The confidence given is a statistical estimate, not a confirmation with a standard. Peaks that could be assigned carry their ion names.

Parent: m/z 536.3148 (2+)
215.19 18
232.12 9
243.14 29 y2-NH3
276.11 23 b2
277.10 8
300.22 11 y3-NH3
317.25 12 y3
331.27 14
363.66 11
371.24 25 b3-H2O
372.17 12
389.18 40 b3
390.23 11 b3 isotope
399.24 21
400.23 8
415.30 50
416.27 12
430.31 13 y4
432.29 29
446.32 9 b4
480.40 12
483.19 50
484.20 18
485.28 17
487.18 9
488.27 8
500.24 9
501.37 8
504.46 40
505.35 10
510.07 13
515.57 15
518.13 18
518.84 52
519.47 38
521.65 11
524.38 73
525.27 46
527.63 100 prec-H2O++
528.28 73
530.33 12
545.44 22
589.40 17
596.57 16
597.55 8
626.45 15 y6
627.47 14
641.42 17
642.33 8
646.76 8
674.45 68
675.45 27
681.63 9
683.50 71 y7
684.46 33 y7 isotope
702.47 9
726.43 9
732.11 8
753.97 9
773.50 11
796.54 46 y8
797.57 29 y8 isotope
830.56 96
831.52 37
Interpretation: M(ox)QLGPVIGIK
Confidence: 80%
Also possible: M(ox)QLGPVLGIK (15%)
These differ only by I and L, which have the same mass.
Measured neutral mass: 1070.615 Da

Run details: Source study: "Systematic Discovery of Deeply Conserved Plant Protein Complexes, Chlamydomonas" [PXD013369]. Biological source: Chlamydomonas reinhardtii. Experimental condition: run type: fraction series; strain: UTEX 2337 (cell wall-less); material: whole cells; extract: nuclear extract (CelLytic PN kit); method: size exclusion fractionation (BioSep-SEC-s4000), Orbitrap Fusion; fraction: 27. For digestion, trypsin was used. Low-resolution MS/MS; allow 0.5 m/z on fragment masses.